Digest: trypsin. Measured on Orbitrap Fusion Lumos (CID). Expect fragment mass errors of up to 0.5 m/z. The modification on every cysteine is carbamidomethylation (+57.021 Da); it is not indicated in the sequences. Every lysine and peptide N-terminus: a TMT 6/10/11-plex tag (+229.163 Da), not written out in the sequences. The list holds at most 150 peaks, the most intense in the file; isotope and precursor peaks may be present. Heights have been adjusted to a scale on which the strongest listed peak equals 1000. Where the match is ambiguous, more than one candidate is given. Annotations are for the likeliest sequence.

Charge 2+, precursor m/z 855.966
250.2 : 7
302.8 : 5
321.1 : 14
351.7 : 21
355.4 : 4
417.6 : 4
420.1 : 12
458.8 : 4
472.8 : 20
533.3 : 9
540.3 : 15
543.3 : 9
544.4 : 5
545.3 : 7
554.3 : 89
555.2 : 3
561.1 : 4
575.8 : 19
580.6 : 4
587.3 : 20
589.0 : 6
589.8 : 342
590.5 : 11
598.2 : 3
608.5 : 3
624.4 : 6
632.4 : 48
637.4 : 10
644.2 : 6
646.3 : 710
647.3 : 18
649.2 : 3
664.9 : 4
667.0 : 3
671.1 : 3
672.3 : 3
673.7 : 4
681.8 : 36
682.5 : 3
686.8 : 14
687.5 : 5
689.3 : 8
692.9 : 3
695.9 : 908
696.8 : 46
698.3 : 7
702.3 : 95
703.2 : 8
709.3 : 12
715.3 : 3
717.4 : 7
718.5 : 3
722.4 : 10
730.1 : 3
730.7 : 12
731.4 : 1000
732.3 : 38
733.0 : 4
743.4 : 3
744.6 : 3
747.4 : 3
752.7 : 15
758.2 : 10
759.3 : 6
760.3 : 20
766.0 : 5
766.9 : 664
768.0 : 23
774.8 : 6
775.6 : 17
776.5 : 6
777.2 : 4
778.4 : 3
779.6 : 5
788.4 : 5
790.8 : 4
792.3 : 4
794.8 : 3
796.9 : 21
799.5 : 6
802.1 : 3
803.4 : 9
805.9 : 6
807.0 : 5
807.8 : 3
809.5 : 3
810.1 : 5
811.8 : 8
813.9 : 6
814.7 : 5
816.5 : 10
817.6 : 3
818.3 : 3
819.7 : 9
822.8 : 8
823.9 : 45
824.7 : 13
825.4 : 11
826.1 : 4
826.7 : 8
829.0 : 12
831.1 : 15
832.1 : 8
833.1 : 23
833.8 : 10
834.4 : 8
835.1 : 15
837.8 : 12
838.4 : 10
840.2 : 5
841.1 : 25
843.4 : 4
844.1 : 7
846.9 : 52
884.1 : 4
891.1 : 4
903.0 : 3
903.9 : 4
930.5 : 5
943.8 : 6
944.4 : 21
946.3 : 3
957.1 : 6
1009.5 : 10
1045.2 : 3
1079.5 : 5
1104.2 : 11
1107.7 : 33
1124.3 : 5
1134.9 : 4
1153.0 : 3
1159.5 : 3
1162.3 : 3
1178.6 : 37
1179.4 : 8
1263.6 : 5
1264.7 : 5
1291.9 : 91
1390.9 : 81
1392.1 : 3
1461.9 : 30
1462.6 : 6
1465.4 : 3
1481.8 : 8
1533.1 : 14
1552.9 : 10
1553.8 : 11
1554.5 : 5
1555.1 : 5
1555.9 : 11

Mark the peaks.
702.3 -> b2, 944.4 -> b5, 1107.7 -> b6, 554.3 -> b6++, 1178.6 -> b7, 589.8 -> b7++, 1291.9 -> b8, 646.3 -> b8++, 1390.9 -> b9, 695.9 -> b9++, 1461.9 -> b10, 766.9 -> b11++, 731.4 -> a3, 846.9 -> precursor-H2O++, 703.2 -> b2 isotope, 1392.1 -> b9 isotope

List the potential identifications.
KDGGQYALVAAC
ID confidence: high
Alternative assignments: none in contention